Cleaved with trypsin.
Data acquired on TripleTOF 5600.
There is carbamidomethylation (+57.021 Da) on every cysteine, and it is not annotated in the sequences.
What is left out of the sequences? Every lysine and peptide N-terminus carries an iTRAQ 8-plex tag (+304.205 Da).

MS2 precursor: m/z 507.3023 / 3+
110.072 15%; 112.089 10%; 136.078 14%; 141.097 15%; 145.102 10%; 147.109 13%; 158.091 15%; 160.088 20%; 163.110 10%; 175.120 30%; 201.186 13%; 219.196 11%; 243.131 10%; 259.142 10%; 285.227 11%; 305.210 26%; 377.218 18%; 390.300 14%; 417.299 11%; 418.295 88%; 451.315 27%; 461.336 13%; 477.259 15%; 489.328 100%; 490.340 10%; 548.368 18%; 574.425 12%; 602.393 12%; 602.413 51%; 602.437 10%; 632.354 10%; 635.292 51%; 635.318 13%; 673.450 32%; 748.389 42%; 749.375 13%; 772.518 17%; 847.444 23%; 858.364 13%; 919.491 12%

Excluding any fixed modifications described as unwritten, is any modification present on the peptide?
No reportable modification.

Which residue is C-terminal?
The residue is arginine (R).

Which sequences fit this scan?
IAIAVLEETTR - very strong

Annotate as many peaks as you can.
y1-NH3 at 158.091, y1 at 175.120, int(LE) at 243.131, y2-NH3 at 259.142, intact tag at 305.210, y3 at 377.218, a1 at 390.300, b1 at 418.295, a2 at 461.336, b2 at 489.328, a3 at 574.425, b3 at 602.413, y5 at 635.292, b4 at 673.450, y6 at 748.389, b5 at 772.518, y7 at 847.444

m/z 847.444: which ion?
m/z 847.444 is labelled y7, which refers to the last 7 residues (VLEETTR), charge 1+.

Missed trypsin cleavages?
Zero.

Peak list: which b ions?
b1, b2, b3, b4 and b5.

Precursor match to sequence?
The calculated value is m/z 507.3047, and the resulting error is -4.8 ppm.